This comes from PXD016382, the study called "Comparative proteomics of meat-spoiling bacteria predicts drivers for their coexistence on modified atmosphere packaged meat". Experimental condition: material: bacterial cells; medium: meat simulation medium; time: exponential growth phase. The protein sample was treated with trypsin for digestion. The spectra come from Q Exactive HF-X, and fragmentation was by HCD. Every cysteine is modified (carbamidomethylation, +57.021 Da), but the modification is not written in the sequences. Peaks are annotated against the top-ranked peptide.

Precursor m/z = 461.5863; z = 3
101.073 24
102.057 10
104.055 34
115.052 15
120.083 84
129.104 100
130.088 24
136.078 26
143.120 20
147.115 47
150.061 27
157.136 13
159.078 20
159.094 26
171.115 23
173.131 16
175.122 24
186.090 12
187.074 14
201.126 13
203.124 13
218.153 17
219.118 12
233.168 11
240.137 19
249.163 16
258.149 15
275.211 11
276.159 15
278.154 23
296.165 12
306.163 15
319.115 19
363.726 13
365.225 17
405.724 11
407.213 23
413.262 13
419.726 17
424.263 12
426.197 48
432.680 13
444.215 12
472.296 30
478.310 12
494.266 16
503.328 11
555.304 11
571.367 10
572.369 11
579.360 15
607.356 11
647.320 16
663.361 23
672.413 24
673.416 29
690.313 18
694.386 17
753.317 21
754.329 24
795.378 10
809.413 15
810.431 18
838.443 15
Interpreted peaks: 147.115 y1 +K, 275.211 y2 +K, 503.328 y4 +DI, 663.361 y5 +C, 810.431 y6 +F, 405.724 y6++, 258.149 b2 +EK, 129.104 y1-H2O, 130.088 y1-NH3, 240.137 b2-H2O, 424.263 b4-H2O, 555.304 b5-H2O, 278.154 b5-H2O++, 102.057 a1, 104.055 immonium M, 120.083 immonium F
Rank 1: EKLAMFCDIKK
Confidence in the match: 0.99
Not ruled out: none
Modified residues: only the fixed ones | Elemental formula: C61H103N15O17S2 | Precursor mass error: +19.7 ppm | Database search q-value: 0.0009 | Source protein: CTP synthase (pyrG, A0A1D2JY35) | Residues: 223-233 | Taxon: Brochothrix thermosphacta | Observed mass: 1381.737 Da | Residues whose order the peaks leave open: E1-K2, L3-M5, D8-I9
Apparently also in the isolation window: GGDDTLFAK [z=2] - 115.052 b2, 218.153 y2, 365.225 y3, 478.310 y4, 579.360 y5, 694.386 y6, 809.413 y7